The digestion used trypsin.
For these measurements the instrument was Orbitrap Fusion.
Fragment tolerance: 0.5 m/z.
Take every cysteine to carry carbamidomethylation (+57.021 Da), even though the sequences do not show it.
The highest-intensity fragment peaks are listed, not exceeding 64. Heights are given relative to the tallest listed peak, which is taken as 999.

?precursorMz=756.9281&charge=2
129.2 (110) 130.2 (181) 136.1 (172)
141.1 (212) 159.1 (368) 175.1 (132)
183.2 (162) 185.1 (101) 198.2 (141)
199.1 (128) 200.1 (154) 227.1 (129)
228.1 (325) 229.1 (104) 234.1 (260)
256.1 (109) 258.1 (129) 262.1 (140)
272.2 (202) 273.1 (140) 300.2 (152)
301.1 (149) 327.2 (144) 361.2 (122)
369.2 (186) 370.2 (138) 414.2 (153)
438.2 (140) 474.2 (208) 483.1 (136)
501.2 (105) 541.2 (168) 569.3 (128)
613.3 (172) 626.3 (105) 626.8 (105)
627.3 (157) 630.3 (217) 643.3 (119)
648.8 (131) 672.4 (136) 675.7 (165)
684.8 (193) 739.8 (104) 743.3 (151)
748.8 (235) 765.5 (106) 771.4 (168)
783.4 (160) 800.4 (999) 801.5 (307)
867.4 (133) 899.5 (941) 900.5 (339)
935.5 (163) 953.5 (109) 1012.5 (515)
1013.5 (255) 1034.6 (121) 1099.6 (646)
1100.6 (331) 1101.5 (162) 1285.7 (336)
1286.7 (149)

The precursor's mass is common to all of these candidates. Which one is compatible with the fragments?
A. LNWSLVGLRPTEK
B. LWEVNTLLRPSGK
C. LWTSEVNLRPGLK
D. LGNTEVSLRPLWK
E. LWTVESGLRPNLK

A fits best. Per candidate, the matched b and y ions number 13 for A, 2 for B, 4 for C, 2 for D and 3 for E.

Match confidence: 99%
Fragment annotation:
800.4: y7
899.5: y8
1099.6: y10
1012.5: y9
159.1: imm. W
900.5: y8+i
1285.7: y11
1100.6: y10+i
228.1: b2
801.5: y7+i
1013.5: y9+i
630.3: y5
474.2: y4
613.3: y5-17
783.4: y7-17
200.1: a2
414.2: b3
743.3: y6
1286.7: y11+i
258.1: y2-18
643.3: y11^2
129.2: y1-18
501.2: b4